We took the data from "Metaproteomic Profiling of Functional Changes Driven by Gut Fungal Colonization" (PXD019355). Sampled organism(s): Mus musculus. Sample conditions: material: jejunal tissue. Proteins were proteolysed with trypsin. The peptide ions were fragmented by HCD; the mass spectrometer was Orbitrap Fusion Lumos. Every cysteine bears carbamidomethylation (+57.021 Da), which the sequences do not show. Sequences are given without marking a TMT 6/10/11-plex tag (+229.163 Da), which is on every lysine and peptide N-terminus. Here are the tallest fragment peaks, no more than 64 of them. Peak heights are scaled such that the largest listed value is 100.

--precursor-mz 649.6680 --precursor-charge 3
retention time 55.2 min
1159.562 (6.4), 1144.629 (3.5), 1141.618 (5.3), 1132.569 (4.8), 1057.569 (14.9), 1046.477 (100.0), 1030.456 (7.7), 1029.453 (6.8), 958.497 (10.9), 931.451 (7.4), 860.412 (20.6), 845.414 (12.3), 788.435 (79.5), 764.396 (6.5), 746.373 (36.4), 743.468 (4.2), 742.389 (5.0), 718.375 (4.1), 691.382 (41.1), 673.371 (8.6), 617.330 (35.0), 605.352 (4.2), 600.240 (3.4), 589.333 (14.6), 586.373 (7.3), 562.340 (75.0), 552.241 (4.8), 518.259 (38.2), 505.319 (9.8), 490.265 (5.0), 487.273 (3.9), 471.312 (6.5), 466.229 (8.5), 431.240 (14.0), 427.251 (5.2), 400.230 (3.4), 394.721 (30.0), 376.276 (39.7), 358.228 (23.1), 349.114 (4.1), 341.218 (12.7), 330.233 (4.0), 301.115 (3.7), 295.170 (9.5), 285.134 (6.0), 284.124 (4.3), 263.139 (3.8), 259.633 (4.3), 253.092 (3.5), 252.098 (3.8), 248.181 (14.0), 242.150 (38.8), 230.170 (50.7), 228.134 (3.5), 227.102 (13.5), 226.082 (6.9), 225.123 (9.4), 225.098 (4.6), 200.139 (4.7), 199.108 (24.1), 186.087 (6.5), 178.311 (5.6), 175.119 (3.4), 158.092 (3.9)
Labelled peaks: [(1046.48, "b_7"), (788.44, "y_5"), (562.34, "y_3"), (230.17, "intact tag"), (691.38, "y_4"), (376.28, "y_1"), (518.26, "b_2"), (746.37, "b_4"), (617.33, "b_3"), (394.72, "y_5^2+"), (199.11, "internal-PE-CO"), (358.23, "b_1"), (860.41, "b_5"), (589.33, "a_3"), (227.10, "internal-PE"), (505.32, "y_2"), (673.37, "y_4-H2O"), (1030.46, "b_7-NH3 iso1"), (931.45, "b_6"), (1029.45, "b_7-NH3"), (186.09, "internal-NA"), (1159.56, "b_8"), (490.27, "a_2"), (284.12, "internal-PEG"), (718.38, "a_4"), (330.23, "a_1"), (158.09, "internal-NA-CO"), (301.12, "internal-NAD")]
Best candidate: QCVENADLPEGEK [high]
Modified residues: only the fixed ones
Molecular formula: C76[13C]8H137N19[15N]2O29S
Monoisotopic mass: 1945.9821 Da
Bonds covered: 12 of 12
Taxon: Mus musculus
Order not fixed by the main ion series: none